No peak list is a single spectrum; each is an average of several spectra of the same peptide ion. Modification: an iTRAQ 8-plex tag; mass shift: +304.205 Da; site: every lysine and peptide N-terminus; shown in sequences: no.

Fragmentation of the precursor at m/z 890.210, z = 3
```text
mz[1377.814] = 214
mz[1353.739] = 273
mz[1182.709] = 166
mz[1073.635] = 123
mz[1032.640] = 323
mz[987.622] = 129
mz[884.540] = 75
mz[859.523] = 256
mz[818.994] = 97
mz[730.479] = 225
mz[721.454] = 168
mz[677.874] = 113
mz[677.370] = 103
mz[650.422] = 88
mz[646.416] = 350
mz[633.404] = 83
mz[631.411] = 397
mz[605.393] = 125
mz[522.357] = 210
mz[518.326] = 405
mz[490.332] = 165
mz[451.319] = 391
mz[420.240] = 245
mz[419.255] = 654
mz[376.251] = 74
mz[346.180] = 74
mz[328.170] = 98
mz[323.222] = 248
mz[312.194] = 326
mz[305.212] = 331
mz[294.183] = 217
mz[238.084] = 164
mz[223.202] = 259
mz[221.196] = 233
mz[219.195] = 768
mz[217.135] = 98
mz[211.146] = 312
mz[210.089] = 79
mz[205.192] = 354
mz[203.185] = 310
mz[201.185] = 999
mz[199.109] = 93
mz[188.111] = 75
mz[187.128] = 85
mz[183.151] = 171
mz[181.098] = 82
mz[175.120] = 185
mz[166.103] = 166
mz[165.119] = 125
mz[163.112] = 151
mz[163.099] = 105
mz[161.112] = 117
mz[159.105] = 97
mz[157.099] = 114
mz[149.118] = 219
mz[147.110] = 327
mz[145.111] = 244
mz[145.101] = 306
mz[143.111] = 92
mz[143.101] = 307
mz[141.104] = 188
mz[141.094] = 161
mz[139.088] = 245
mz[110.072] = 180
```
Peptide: NVLVEKPFTPTLAQAK (99%)
Modifications: only the fixed ones
Molecular formula: C102[13C]21H206N29[15N]3O32
Intensity explained: 36%
Backbone bonds with an ion: 11 of 15
Protein match: Uncharacterized oxidoreductase YhhX (yhhX, P46853)
Ions assigned: {"b1": 419.255, "b2": 518.326, "b3": 631.411, "y1": 451.319, "b6²⁺": 646.416, "intact tag": 305.212, "internal-PTL": 312.194, "y7": 1032.640, "b5": 859.523, "b4": 730.479, "internal-PTL-H2O": 294.183, "y10": 1377.814, "y2": 522.357, "y4": 721.454, "a2": 490.332, "internal-PFT-H2O": 328.170, "b9²⁺": 818.994, "y3": 650.422, "precursor-NH3³⁺": 884.540, "internal-PFT": 346.180}

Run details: The sample was prepared from Escherichia coli. Method used for fragmentation: HCD.